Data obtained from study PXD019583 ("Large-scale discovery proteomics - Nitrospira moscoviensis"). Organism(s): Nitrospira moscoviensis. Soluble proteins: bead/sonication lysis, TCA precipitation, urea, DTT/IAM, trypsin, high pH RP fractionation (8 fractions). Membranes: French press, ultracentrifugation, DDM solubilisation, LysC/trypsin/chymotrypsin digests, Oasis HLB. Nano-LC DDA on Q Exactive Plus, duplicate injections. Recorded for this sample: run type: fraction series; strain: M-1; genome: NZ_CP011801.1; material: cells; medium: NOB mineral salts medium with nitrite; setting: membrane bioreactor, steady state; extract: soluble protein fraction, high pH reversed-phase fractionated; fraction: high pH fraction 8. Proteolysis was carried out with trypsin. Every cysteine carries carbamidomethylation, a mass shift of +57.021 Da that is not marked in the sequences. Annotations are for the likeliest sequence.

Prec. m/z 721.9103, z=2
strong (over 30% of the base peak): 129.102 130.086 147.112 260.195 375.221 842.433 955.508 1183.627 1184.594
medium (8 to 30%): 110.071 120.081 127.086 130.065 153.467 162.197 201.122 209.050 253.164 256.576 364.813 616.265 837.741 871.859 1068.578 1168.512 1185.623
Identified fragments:
1183.63: b_10
842.43: b_7
129.10: y_1-18
260.20: y_2
147.11: y_1
130.09: y_1-17
955.51: b_8
375.22: y_3
253.16: b_2-17
What it could be:
- LRETNLDLLDLK: fairly confident, 90%
Modified residues: none | Elemental formula: C63H111N17O21 | Intensity explained: 65% | Backbone bonds with an ion: 5 of 11 | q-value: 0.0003 | Residues whose order the peaks leave open: L1-D7